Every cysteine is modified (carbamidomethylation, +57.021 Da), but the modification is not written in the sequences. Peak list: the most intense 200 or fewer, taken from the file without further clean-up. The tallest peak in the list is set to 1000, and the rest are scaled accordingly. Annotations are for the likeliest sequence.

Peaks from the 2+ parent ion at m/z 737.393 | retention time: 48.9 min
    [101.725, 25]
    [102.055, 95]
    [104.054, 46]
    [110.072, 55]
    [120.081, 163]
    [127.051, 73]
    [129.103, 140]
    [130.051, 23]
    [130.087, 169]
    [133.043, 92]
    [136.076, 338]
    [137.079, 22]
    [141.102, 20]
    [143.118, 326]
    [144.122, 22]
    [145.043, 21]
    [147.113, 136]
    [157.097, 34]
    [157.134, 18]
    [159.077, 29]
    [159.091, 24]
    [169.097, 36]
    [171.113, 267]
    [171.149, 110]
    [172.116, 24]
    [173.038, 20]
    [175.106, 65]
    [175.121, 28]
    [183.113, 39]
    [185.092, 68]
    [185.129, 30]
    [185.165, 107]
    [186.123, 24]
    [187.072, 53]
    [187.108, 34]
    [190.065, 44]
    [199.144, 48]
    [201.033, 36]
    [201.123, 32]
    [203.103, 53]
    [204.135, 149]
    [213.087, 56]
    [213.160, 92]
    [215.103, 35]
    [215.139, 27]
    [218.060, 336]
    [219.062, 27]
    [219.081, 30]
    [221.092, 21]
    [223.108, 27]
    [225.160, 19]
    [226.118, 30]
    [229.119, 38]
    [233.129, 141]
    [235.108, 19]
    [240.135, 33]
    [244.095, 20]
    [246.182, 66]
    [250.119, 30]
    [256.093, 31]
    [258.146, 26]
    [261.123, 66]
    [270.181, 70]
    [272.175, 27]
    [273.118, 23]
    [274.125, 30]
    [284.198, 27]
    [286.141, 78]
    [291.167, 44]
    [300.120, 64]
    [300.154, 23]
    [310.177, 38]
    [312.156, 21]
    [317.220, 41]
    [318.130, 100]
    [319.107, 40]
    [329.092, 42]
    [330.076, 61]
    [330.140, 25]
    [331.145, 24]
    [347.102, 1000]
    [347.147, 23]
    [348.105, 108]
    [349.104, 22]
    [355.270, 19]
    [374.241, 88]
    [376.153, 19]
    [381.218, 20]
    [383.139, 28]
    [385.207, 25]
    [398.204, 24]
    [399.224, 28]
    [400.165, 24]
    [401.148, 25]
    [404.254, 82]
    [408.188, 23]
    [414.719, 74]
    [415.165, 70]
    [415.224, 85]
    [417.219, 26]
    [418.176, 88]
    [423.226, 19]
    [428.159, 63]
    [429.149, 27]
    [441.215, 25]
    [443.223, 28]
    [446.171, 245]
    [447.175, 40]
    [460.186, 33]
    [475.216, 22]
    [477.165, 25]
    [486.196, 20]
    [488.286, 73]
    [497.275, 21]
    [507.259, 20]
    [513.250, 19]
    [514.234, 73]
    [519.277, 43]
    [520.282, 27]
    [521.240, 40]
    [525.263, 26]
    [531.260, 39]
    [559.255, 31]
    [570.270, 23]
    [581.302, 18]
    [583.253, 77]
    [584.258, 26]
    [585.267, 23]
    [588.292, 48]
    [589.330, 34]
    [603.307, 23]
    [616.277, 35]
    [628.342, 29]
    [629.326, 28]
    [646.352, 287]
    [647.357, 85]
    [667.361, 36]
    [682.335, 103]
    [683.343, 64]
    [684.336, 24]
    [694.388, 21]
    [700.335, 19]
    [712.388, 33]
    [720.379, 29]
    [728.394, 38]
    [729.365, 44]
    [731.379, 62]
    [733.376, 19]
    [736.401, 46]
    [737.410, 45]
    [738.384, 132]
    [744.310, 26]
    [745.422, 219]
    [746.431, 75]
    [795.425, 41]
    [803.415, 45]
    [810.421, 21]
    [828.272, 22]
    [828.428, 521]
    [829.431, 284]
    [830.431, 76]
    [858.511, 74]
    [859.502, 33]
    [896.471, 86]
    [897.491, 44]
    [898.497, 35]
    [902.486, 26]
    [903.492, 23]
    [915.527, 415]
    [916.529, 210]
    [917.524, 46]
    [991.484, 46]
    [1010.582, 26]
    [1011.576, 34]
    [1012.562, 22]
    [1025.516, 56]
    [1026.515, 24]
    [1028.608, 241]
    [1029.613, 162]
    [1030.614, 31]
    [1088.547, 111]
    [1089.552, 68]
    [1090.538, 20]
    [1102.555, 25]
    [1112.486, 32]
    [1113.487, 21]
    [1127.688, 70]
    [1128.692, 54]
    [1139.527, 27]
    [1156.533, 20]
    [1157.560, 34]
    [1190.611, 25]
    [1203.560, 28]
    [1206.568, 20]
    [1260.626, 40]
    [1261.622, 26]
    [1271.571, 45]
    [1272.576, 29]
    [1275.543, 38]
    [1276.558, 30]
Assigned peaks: 102.055 imm. E, 129.103 y1-18, 130.087 y1-17, 133.043 a1, 143.118 internal-LG-28, 144.122 internal-LG-28 isotope, 147.113 y1, 157.097 internal-VG, 159.077 internal-GT, 171.113 internal-LG, 172.116 internal-LG isotope, 185.165 internal-VL-28, 186.123 y2-18, 187.072 internal-GE, 187.108 y2-17, 190.065 a2, 201.123 internal-EV-28, 204.135 y2, 213.160 internal-VL, 218.060 b2, 219.062 b2 isotope, 229.119 internal-EV, 240.135 internal-VGT-18, 258.146 internal-VGT, 270.181 internal-VLG, 273.118 internal-GTN, 284.198 internal-LGL, 286.141 internal-GEV, 317.220 y3, 319.107 a3, 329.092 b3-18, 330.140 internal-GTNG, 347.102 b3, 348.105 b3 isotope, 374.241 y4, 399.224 internal-GEVL, 418.176 a4, 428.159 b4-18, 446.171 b4, 447.175 b4 isotope, 488.286 y5, 531.260 a5, 559.255 b5, 589.330 y6, 616.277 b6, 628.342 y7-18, 629.326 y7-17, 646.352 y7, 647.357 y7 isotope, 729.365 b7, 745.422 y8, 746.431 y8 isotope, 810.421 b8-18, 828.428 b8, 829.431 b8 isotope, 830.431 b8 2nd isotope, 858.511 y9, 915.527 y10, 916.529 y10 isotope, 917.524 y10 2nd isotope, 1011.576 y11-17, 1028.608 y11, 1029.613 y11 isotope, 1030.614 y11 2nd isotope, 1127.688 y12, 1128.692 y12 isotope, 1157.560 b12
Likeliest peptide: CGEVLGLVGTNGIGK
P(correct): 99%
Modified residues: only the fixed ones
Molecular formula: C62H108N18O21S
Calculated mass: 1472.7657 Da
Share of listed intensity explained: 58%
Cleavages seen: 13 of 14
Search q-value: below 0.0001
Residues the ladder does not order: C1-G2
Probable second peptide in the scan: TTDMETIYDLGSK (2+, m/z 737.35): 203.103 b2, 291.167 y3, 318.130 b3, 404.254 y4, 519.277 y5, 795.425 y7, 896.471 y8, 1025.516 y9

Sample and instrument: The digest was prepared with trypsin. Fragmentation type: HCD.